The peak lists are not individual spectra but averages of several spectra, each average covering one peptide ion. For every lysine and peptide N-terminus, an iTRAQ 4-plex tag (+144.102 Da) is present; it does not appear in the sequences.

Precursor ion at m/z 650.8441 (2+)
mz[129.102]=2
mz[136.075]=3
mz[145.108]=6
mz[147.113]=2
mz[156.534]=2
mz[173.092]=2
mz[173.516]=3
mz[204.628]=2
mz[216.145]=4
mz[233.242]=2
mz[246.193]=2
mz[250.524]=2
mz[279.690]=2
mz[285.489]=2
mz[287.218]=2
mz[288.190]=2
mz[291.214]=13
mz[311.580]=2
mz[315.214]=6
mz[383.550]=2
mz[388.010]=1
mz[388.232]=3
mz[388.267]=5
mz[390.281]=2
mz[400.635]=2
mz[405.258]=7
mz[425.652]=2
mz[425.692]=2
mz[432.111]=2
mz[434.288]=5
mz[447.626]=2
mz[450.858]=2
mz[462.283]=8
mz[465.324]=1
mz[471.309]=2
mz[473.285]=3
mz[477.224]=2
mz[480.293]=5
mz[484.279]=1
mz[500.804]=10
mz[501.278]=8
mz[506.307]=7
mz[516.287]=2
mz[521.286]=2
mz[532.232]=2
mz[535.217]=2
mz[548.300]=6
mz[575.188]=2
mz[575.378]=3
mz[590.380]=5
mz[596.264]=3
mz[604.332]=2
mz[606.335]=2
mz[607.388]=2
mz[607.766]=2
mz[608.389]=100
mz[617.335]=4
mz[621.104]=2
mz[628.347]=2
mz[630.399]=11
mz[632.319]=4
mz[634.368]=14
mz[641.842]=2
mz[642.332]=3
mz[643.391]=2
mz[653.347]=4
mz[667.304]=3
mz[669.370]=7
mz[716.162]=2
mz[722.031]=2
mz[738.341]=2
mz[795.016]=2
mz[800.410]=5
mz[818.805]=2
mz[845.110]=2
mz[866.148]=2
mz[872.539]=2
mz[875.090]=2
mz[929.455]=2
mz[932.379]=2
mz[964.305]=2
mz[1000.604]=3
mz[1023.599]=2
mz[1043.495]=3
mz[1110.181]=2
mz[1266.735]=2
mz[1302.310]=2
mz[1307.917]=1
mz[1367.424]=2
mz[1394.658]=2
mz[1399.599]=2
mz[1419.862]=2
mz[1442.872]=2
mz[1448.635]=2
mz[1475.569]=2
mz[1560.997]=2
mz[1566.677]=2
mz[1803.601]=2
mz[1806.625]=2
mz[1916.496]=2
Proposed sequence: INEMYTNK, probability 99%
Molecular formula: C51[13C]6H93N13[15N]2O17S; Monoisotopic mass: 1299.6737 Da; Bonds covered: 7 of 7
Ion assignments:
* 291.214 = y1
* 501.278 = b3
* 669.370 = y4
* 405.258 = y2
* 506.307 = y3
* 145.108 = whole tag
* 800.410 = y5
* 632.319 = b4
* 642.332 = parent-17^2
* 136.075 = Y immonium
* 1043.495 = y7
* 473.285 = a3
* 388.232 = y2-17
* 929.455 = y6
* 641.842 = parent-18^2
* 604.332 = a4

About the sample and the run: The sample originates from Plasmodium falciparum. Spectra were acquired by HCD fragmentation.